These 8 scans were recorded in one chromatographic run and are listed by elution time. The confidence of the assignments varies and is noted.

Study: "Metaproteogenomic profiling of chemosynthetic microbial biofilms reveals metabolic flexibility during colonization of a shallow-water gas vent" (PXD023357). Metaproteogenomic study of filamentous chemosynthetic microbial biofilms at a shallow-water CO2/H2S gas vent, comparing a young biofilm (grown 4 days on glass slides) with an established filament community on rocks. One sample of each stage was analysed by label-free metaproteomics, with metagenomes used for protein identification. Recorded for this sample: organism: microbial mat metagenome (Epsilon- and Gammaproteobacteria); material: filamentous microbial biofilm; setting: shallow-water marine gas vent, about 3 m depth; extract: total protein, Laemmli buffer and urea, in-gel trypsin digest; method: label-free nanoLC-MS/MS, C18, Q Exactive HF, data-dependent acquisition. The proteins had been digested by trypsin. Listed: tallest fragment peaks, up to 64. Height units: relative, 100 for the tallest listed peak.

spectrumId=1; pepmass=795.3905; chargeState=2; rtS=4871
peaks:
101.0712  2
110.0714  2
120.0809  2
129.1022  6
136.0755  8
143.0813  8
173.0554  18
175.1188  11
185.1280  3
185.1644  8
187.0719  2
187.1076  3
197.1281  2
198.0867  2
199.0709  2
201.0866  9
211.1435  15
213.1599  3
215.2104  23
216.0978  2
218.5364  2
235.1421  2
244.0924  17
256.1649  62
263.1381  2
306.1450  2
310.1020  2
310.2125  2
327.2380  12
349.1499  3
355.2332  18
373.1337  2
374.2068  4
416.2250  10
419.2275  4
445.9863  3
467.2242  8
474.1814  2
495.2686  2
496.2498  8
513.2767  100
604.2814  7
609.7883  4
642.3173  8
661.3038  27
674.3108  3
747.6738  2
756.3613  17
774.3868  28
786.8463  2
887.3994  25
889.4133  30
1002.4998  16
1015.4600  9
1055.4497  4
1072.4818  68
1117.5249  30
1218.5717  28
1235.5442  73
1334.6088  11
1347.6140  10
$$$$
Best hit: AALVYGQMNEPP(+15.99)GAR (more likely than not, 70%)
Ion assignments:
Q immonium: 101.0712
Y immonium: 136.0755
b2: 143.0813
y1: 175.1188
int(AL): 185.1280
int(LV-CO): 185.1644
int(LV): 213.1599
int(NE-CO): 216.0978
int(VY-CO): 235.1421
int(NE): 244.0924
b3: 256.1649
int(VY): 263.1381
a4: 327.2380
int(YGQ): 349.1499
b4: 355.2332
y4: 416.2250
y5-NH3: 496.2498
y5: 513.2767
y6: 642.3173
y7: 756.3613
y8: 887.3994
y9: 1015.4600
y10-NH3: 1055.4497
y10: 1072.4818
y11: 1235.5442
y12: 1334.6088

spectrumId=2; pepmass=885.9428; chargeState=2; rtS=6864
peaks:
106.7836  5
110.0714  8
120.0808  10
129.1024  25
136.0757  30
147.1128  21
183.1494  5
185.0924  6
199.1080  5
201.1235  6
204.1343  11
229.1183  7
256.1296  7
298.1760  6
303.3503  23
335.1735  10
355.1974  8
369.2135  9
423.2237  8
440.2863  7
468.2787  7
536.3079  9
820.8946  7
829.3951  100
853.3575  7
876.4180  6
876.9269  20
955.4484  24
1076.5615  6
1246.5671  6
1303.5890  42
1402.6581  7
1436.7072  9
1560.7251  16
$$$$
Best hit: IPSAVGYQPTLASEMGK + a sodium ion in place of a proton (+21.982 Da) (site open) (highly likely, 90%)
Ion assignments:
y1-H2O: 129.1024
Y immonium: 136.0757
y1: 147.1128
a2: 183.1494
int(PS): 185.0924
int(PT): 199.1080
y2: 204.1343
int(PSA): 256.1296
b3: 298.1760
y3: 335.1735
int(PSAV): 355.1974
b4: 369.2135
a5: 440.2863
b5: 468.2787
y16^2: 829.3951
prec-H2O^2: 876.9269
y9: 955.4484
y11: 1246.5671
y12: 1303.5890
y13: 1402.6581
b14: 1436.7072
y15: 1560.7251

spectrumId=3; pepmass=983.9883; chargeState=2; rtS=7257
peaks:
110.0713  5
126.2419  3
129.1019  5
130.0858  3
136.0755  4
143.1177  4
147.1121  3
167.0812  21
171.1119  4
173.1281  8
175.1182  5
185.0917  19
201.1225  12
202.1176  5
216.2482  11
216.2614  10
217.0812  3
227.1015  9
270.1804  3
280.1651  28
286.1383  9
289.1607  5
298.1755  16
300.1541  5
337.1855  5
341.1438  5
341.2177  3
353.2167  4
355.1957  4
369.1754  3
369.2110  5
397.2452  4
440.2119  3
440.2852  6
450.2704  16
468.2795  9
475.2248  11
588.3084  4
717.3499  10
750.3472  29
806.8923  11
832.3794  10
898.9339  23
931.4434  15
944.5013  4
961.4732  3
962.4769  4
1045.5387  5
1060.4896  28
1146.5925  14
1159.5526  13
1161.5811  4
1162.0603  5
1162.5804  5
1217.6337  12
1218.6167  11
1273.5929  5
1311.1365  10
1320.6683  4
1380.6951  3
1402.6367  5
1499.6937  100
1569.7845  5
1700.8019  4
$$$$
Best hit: VAPSLPENVEVN(+0.98)ELGENR (almost certain, 99%)
PTMs: deamidation on N12
Ion assignments:
a2: 143.1177
int(PS-H2O): 167.0812
b2: 171.1119
int(SL-CO): 173.1281
y1: 175.1182
int(PS): 185.0917
int(SL): 201.1225
int(PE): 227.1015
int(PSL-H2O): 280.1651
y2: 289.1607
int(PSL): 298.1755
int(ELG): 300.1541
b4-H2O: 337.1855
int(PEN): 341.1438
b4: 355.1957
int(APSL): 369.2110
int(PENV): 440.2119
a5: 440.2852
b5-H2O: 450.2704
b5: 468.2795
y4: 475.2248
y5: 588.3084
y6: 717.3499
y13^2: 750.3472
y14^2: 806.8923
y7: 832.3794
y16^2: 898.9339
y8: 931.4434
y9: 1060.4896
y10: 1159.5526
y11: 1273.5929
y12: 1402.6367
y13: 1499.6937

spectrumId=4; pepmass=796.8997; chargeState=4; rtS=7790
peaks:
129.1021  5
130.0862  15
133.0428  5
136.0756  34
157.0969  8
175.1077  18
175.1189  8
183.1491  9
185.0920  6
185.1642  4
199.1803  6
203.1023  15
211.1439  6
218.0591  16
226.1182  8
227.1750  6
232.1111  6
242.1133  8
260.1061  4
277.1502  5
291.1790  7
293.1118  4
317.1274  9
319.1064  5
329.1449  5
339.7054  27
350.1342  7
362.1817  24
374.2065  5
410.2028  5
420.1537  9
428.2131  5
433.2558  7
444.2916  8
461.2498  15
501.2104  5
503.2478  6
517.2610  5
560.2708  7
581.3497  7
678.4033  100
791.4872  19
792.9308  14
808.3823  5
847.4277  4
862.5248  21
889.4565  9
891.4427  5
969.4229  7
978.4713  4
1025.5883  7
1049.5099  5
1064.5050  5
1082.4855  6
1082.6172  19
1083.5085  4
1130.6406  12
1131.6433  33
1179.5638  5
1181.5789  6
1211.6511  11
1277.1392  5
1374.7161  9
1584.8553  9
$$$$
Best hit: no peptide assigned

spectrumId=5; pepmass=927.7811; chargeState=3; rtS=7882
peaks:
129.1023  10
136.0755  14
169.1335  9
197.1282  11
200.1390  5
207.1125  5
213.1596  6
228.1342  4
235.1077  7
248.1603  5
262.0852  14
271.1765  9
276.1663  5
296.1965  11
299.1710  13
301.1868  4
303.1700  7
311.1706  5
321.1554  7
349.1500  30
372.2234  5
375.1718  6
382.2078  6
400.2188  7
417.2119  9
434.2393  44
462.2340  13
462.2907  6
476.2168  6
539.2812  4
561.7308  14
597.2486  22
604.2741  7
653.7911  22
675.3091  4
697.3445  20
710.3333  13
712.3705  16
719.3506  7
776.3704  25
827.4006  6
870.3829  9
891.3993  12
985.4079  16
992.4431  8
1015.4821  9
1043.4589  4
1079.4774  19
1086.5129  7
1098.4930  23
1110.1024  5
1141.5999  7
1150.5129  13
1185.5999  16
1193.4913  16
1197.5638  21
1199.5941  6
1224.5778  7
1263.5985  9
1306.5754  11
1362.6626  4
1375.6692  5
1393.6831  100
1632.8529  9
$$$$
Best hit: NMITGAAQM(+31.99)DGAILVIASTDGPM(+15.99)AQTR (less likely, 25%); alternatively NM(+31.99)ITGAAQMDGAILVIASTDGPM(+15.99)AQTR (less likely, 15%)
Ion assignments (top candidate):
y2: 276.1663
y7-CH4SO: 712.3705
y6: 719.3506
y7: 776.3704
y8-CH4SO: 827.4006
y8: 891.3993
y9: 992.4431
y10-CH4SO: 1015.4821
y10: 1079.4774
y11-CH4SO: 1086.5129
y11: 1150.5129
b12: 1193.4913
y12-CH4SO: 1199.5941
y12: 1263.5985
b13: 1306.5754
y13: 1362.6626

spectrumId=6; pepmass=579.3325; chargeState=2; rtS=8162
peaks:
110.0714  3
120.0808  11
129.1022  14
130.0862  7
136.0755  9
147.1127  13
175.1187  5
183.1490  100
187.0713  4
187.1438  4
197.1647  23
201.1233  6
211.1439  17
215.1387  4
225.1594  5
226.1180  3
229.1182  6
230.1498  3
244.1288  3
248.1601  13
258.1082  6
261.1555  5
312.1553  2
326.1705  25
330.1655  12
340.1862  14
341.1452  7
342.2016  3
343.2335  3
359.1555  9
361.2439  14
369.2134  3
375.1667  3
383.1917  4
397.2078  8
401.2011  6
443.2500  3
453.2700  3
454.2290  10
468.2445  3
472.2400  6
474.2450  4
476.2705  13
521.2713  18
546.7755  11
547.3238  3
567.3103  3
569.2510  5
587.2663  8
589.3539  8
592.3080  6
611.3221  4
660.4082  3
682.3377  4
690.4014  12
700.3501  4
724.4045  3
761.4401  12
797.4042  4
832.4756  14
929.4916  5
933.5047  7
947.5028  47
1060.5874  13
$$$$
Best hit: (+26.02)-VVDLLAPYNK (highly likely, 90%)
PTMs: an acetaldehyde adduct on the N-terminus
Ion assignments:
y1-H2O: 129.1022
y1-NH3: 130.0862
Y immonium: 136.0755
y1: 147.1127
a2: 197.1647
b2: 225.1594
y2-NH3: 244.1288
y2: 261.1555
b3: 340.1862
b4: 453.2700
y4: 521.2713
y5: 592.3080
y8: 933.5047

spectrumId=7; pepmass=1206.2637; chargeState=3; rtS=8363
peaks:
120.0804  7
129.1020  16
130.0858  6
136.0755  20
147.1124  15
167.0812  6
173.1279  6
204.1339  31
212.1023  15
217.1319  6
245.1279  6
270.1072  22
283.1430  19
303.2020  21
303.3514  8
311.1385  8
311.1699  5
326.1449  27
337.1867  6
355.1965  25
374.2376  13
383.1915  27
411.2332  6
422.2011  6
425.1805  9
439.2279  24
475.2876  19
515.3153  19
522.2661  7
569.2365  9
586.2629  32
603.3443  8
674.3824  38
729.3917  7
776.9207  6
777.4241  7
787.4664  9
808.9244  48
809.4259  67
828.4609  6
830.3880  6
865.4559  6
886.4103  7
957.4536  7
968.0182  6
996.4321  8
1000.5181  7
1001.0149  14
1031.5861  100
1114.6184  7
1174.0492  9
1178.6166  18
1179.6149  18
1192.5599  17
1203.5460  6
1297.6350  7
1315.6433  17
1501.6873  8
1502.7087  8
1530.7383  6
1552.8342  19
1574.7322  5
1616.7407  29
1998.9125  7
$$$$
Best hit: YFNPVGAHASGTIGEDPN(+0.98)GIPNNLM(+15.99)PFIAQTAVGK at M+2 (more likely than not, 80%); alternatively YFNPVGAHASGTIGEDPNGIPNNLM(+15.99)PFIAQTAVGK at M+3 (less likely, 10%)
Ion assignments (top candidate):
F immonium: 120.0804
y1-H2O: 129.1020
y1-NH3: 130.0858
Y immonium: 136.0755
y1: 147.1124
y2: 204.1339
int(NP): 212.1023
int(PF-CO): 217.1319
int(PF): 245.1279
int(PN(+0.98)G): 270.1072
a2: 283.1430
y3: 303.2020
b2: 311.1385
int(NPV): 311.1699
int(PNN): 326.1449
y4: 374.2376
int(PN(+0.98)GI): 383.1915
b3: 425.1805
int(IPNN): 439.2279
y5: 475.2876
int(PNNLM(+15.99)): 586.2629
y6: 603.3443
y7: 674.3824
y15-CH4SO^2: 776.9207
y15-CH4SO^2 13C: 777.4241
y8: 787.4664
y15^2: 808.9244
y15^2 13C: 809.4259
b8: 886.4103
b9: 957.4536
y10: 1031.5861
y11-CH4SO: 1114.6184
y11: 1178.6166
y11 13C: 1179.6149
b13-H2O: 1297.6350
b13: 1315.6433
b15: 1501.6873
y15-CH4SO: 1552.8342
b16: 1616.7407
b20: 1998.9125

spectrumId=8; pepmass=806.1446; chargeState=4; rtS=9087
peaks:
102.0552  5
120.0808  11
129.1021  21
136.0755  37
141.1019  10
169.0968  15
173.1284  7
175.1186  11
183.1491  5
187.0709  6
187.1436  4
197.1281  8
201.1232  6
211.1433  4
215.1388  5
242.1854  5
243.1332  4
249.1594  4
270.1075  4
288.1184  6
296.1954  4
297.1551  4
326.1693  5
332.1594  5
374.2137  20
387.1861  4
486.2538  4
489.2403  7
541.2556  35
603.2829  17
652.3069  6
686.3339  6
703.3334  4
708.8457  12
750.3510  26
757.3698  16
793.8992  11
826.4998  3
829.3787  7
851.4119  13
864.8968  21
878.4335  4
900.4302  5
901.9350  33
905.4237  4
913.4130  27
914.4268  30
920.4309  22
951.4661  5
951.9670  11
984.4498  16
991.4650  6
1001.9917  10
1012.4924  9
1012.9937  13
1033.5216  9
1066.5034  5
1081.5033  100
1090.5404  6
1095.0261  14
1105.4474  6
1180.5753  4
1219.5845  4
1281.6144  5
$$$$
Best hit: LKEDAEAYLGETVTDAVITVPAYFNDAQR + a sodium ion in place of a proton (+21.982 Da) (site open) (highly likely, 90%)
Ion assignments:
E immonium: 102.0552
F immonium: 120.0808
Y immonium: 136.0755
int(PA-CO): 141.1019
int(PA): 169.0968
int(TV-CO): 173.1284
y1: 175.1186
int(DA): 187.0709
int(IT-CO): 187.1436
int(VP): 197.1281
int(TV): 201.1232
int(IT): 215.1388
b2: 242.1854
int(GET-H2O): 270.1075
int(GET): 288.1184
int(PAY): 332.1594
y3: 374.2137
int(GETV): 387.1861
b4: 486.2538
y4: 489.2403
y9^2: 541.2556
y5: 603.2829
b12-NH3^2: 652.3069
b6: 686.3339
y6: 750.3510
b7: 757.3698
b15^2: 829.3787
y15^2: 851.4119
b16^2: 864.8968
y16^2: 901.9350
b17-H2O^2: 905.4237
y7: 913.4130
b17^2: 914.4268
b8: 920.4309
y17^2: 951.4661
y17^2 13C: 951.9670
y8: 984.4498
y18^2: 1001.9917
b19-H2O^2: 1012.4924
b19-NH3^2: 1012.9937
b9: 1033.5216
y9: 1081.5033
b10: 1090.5404
y20^2: 1095.0261
y10: 1180.5753
b11: 1219.5845
y11: 1281.6144